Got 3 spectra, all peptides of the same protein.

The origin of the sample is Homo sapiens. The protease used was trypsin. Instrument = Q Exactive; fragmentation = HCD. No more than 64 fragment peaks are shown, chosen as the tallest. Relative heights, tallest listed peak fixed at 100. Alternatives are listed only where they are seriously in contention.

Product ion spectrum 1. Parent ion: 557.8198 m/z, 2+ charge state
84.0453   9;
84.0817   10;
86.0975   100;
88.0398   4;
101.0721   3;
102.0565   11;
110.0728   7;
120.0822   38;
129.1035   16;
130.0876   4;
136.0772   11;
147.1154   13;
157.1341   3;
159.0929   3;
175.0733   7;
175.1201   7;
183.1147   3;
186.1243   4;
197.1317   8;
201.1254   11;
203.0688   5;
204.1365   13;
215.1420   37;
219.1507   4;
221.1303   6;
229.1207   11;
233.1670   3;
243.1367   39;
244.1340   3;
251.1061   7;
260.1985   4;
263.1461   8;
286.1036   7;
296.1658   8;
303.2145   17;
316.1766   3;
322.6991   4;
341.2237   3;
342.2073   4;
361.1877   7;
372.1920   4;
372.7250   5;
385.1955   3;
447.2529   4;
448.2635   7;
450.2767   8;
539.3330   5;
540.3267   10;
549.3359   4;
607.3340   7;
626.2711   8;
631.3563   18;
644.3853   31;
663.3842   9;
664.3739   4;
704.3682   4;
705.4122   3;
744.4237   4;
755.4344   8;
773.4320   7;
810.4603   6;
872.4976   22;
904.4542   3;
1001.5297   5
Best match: LEVEPVGMLK - 0.99
Fragment matches:
84.05: E-H2O immonium
84.08: K-NH3 immonium
86.10: L/I immonium
102.06: E immonium
129.10: y1-H2O+
130.09: y1-NH3+
147.12: y1+
197.13: internal PV
201.13: internal EV-CO
215.14: a2+
229.12: internal EV
243.14: b2+
260.20: y2+
322.70: y6++
342.21: b3+
385.20: internal PVGM
448.26: y4+
644.39: y6+
755.43: y7-H2O+
773.43: y7+
872.50: y8+
1001.53: y9+

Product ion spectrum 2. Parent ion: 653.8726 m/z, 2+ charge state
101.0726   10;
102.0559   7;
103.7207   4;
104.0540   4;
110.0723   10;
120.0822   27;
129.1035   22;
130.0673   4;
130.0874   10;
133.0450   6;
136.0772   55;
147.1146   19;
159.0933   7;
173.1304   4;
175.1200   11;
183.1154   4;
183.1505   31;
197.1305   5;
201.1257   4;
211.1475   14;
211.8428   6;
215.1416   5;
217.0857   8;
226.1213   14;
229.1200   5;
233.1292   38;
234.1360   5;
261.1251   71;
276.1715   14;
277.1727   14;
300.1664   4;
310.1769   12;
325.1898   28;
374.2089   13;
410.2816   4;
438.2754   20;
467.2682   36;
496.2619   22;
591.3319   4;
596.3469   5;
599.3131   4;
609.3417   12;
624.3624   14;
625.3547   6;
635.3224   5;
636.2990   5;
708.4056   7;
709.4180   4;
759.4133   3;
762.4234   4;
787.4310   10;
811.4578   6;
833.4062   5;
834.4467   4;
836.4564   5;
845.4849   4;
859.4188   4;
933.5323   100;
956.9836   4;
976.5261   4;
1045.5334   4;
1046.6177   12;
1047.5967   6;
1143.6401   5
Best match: YPIPQVIWYK - 0.99
Fragment matches:
101.07: Q immonium
129.10: y1-H2O+
130.09: y1-NH3+
136.08: Y immonium
147.11: y1+
159.09: W immonium
226.12: internal PQ
233.13: a2+
261.13: b2+
310.18: y2+
325.19: internal PQV
374.21: b3+
438.28: internal IPQV
467.27: y7++
496.26: y3+
591.33: y4-H2O+
599.31: b5+
609.34: y4+
708.41: y5+
811.46: b7+
836.46: y6+
933.53: y7+
1046.62: y8+
1143.64: y9+

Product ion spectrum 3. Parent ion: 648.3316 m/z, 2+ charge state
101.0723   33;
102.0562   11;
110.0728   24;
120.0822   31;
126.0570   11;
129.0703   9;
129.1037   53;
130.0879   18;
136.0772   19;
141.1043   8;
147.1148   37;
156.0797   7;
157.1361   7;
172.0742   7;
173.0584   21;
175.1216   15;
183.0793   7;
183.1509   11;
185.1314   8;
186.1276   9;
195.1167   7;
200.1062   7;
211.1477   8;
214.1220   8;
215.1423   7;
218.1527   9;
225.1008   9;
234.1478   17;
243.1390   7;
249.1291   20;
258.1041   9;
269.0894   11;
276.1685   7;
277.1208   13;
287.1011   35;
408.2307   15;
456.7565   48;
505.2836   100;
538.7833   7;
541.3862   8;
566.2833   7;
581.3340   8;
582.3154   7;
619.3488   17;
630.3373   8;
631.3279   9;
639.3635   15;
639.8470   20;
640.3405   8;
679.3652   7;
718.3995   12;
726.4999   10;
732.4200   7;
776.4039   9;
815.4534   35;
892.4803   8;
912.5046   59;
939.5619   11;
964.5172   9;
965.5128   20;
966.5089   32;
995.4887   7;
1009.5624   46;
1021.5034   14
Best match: DGNPPPHFSISK - 0.99
Fragment matches:
110.07: H immonium
120.08: F immonium
129.10: y1-H2O+
130.09: y1-NH3+
147.11: y1+
172.07: internal GN
173.06: b2+
195.12: internal PP
234.15: y2+
269.09: b3-H2O+
287.10: b3+
408.23: y7++
456.76: y8++
505.28: y9++
566.28: internal PPHFS
581.33: y5+
582.32: internal PHFSI
679.37: internal PPHFSI
718.40: y6+
815.45: y7+
912.50: y8+
1009.56: y9+

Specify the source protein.
Cell surface glycoprotein MUC18 (MCAM, P43121).

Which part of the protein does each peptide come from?
YPIPQVIWYK (167-176), LEVEPVGMLK (254-263), DGNPPPHFSISK (275-286).

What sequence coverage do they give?
32/646 residues (5%).